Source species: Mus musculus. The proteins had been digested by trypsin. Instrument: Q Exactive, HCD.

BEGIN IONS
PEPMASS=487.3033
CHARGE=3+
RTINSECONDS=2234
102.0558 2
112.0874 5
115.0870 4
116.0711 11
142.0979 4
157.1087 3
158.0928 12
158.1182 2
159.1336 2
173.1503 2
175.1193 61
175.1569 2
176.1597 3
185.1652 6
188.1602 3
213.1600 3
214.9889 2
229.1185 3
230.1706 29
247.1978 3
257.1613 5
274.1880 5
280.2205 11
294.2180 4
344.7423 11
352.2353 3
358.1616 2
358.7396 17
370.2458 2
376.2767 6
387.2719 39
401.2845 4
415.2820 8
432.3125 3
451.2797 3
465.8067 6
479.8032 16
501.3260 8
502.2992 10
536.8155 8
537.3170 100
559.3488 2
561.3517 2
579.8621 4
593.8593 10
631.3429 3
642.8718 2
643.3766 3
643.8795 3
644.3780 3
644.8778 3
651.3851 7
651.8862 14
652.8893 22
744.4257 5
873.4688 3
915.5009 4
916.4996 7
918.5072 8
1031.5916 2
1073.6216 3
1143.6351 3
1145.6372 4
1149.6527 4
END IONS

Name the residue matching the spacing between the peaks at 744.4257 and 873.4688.
A difference of 129.0431 is observed; it matches glutamate (E), residue mass 129.0426.

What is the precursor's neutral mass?
1458.888 Da, calculated as (m/z − 1.00728) × 3.

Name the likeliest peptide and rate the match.
[TMT6plex]-K[TMT6plex]ELEDLVR
Estimated confidence: 99%

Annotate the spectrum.
b(5) 2+ = 537.3170 | y(1) = 175.1193 | y(3) = 387.2719 | whole tag = 230.1706 | b(2) 2+ = 358.7396 | b(4) 2+ = 479.8032 | y(1)-NH3 = 158.0928 | b(6) 2+ = 593.8593 | y(4) = 502.2992 | b(3) 2+ = 415.2820 | int(LV-CO) = 185.1652 | imm R-NH3 = 112.0874 | y(6) = 744.4257 | y(2)-NH3 = 257.1613 | y(2) = 274.1880 | b(1) 2+ = 294.2180 | int(LV) = 213.1600 | y(7) = 873.4688 | b(5) = 1073.6216 | y(1)-H2O = 157.1087 | y(5) = 631.3429 | int(DL) = 229.1185 | y(3)-NH3 = 370.2458 | int(LED) = 358.1616 | imm E = 102.0558

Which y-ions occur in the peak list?
y1, y2, y3, y4, y5, y6 and y7.